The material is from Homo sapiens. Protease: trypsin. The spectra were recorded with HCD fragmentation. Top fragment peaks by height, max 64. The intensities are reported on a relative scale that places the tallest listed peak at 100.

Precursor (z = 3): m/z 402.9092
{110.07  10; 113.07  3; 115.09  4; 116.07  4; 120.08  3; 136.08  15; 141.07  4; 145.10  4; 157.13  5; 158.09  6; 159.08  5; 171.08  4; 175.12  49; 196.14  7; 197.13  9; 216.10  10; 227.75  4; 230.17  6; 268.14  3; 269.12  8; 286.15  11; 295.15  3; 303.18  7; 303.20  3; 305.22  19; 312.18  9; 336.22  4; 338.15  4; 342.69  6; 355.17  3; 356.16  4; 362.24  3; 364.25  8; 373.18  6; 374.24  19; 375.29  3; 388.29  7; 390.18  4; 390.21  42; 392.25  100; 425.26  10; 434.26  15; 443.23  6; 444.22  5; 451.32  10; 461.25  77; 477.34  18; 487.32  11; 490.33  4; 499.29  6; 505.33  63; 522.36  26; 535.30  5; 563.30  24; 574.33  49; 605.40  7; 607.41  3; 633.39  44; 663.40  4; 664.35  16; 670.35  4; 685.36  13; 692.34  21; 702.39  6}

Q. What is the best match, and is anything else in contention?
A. (+304.21)-SLQLASQR (confidence 0.99)

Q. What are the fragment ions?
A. AS-H2O internal at 141.07, y1-NH3 at 158.09, AS internal at 159.08, y1 at 175.12, SQ internal at 216.10, y2-NH3 at 286.15, y2 at 303.18, whole tag at 305.22, y6-H2O++ at 342.69, a1 at 364.25, y3-NH3 at 373.18, y3 at 390.21, b1 at 392.25, y4-H2O at 443.23, y4-NH3 at 444.22, y4 at 461.25, a2 at 477.34, b2-H2O at 487.32, b2 at 505.33, y5 at 574.33, a3 at 605.40, b3 at 633.39, y6-NH3 at 685.36, y6 at 702.39

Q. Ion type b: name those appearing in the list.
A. b1, b2 and b3.

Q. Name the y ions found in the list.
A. y1, y2, y3, y4, y5 and y6.

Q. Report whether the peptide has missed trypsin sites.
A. Missed cleavages: none.

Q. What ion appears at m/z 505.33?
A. That's b2 at m/z 505.33, in other words the first 2 residues (SL), charge 1+.